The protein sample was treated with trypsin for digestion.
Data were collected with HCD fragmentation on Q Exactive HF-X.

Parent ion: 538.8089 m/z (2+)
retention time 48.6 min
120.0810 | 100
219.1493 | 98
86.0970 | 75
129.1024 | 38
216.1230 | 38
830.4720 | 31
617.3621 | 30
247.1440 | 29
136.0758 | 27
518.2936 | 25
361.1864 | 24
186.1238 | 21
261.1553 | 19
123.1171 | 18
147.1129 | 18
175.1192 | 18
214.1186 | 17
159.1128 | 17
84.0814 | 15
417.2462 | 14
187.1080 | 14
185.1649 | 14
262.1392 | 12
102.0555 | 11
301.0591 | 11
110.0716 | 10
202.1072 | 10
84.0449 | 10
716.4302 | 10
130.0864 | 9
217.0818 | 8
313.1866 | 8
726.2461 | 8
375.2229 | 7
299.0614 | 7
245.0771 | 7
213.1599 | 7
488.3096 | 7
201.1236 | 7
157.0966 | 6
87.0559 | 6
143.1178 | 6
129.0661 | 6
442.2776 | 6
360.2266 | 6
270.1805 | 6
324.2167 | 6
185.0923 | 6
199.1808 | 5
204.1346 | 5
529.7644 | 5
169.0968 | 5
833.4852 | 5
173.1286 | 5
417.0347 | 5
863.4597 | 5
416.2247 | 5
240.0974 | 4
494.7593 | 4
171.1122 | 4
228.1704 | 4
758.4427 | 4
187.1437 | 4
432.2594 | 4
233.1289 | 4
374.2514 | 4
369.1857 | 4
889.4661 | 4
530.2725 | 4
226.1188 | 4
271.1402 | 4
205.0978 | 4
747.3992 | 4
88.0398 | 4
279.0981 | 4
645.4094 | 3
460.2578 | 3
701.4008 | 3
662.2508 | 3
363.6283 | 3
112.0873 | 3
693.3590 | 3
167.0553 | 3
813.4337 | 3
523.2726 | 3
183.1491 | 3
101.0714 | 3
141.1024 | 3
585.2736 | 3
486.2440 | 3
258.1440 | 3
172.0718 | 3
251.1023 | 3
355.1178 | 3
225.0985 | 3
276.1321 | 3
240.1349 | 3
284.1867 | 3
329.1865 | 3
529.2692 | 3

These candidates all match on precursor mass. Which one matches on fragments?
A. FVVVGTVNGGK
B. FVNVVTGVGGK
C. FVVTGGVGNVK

The answer is B, FVNVVTGVGGK. The matched b and y ions number 5 for A, 12 for B and 5 for C.

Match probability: 99%
Peak labels: 120.0810 -> imm. F, 219.1493 -> a2, 129.1024 -> y1-H2O, 830.4720 -> y9, 617.3621 -> y7, 247.1440 -> b2, 518.2936 -> y6, 361.1864 -> b3, 186.1238 -> y2-H2O, 261.1553 -> y3, 147.1129 -> y1, 214.1186 -> int VN, 84.0814 -> imm. K-NH3, 417.2462 -> y5, 187.1080 -> y2-NH3, 716.4302 -> y8, 130.0864 -> y1-NH3, 313.1866 -> int VNV, 201.1236 -> int VT, 157.0966 -> int GV, 87.0559 -> imm. N, 360.2266 -> y4, 204.1346 -> y2, 173.1286 -> int VT-CO, 432.2594 -> a4, 271.1402 -> int GVGG, 460.2578 -> b4, 258.1440 -> int VTG, 240.1349 -> int VTG-H2O